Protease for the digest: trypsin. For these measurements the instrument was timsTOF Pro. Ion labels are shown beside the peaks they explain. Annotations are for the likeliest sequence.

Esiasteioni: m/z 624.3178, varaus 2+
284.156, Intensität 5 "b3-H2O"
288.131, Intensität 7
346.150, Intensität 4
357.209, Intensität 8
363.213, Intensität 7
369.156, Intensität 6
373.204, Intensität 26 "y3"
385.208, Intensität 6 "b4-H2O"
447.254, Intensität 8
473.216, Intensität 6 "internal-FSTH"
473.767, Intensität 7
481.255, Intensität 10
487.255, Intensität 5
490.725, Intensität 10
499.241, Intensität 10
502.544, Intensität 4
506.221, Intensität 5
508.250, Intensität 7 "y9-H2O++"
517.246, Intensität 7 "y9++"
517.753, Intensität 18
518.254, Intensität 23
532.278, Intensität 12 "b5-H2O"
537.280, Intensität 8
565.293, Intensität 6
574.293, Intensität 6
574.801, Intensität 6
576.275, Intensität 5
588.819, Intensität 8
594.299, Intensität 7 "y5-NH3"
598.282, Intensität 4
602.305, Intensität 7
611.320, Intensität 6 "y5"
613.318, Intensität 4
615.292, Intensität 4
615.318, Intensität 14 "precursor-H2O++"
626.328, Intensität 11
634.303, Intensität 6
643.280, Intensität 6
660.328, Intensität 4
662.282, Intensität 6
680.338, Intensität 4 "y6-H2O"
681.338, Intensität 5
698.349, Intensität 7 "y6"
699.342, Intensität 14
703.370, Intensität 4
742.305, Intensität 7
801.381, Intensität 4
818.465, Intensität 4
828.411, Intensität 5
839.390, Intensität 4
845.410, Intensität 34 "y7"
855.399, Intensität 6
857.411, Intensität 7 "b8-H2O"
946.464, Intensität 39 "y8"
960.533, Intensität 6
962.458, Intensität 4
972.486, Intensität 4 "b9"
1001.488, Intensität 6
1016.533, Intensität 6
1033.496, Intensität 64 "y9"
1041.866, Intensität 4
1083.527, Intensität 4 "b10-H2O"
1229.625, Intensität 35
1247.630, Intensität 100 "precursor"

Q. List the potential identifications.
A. TLSTFSTHPEK (99%)